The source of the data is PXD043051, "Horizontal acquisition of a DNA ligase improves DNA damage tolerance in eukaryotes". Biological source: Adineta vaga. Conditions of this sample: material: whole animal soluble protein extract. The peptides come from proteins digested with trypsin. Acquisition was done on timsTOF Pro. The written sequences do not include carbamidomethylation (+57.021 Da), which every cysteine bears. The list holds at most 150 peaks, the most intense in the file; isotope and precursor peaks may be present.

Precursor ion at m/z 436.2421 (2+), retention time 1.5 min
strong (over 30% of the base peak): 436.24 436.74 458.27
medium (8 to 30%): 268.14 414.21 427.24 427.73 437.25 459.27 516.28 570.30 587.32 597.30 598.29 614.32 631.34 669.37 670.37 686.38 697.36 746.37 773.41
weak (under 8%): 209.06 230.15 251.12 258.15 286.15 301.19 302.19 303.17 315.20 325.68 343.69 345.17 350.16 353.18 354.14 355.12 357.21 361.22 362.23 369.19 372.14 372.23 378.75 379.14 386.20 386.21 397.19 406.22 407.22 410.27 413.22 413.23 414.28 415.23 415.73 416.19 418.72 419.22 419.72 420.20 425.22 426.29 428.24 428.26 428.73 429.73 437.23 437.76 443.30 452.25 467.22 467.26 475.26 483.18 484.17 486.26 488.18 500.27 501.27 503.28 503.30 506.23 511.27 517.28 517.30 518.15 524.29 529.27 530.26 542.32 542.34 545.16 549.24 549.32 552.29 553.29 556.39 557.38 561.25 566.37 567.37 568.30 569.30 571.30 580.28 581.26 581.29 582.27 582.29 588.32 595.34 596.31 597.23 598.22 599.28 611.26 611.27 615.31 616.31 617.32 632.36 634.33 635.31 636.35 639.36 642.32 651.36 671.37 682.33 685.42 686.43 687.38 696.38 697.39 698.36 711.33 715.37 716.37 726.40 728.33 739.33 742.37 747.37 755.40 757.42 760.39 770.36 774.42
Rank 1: QREPSVR [more likely than not, 65%]
Peak assignments: 361.22 -> y3, 386.21 -> a3, 397.19 -> b3-NH3, 414.21 -> b3, 427.24 -> p-H2O^2, 427.73 -> p-H2O^2 M+1, 428.24 -> p-H2O^2 M+2, 436.24 -> p^2, 436.74 -> p^2 M+1, 437.25 -> p^2 M+2, 458.27 -> y4, 511.27 -> b4, 569.30 -> y5-H2O, 570.30 -> a5, 571.30 -> a5 M+1, 580.28 -> b5-H2O, 581.26 -> b5-NH3, 581.29 -> b5-H2O M+1, 582.27 -> b5-NH3 M+1, 587.32 -> y5, 588.32 -> y5 M+1, 598.29 -> b5, 669.37 -> a6, 670.37 -> a6 M+1, 671.37 -> a6 M+2, 697.36 -> b6, 698.36 -> b6 M+1, 726.40 -> y6-NH3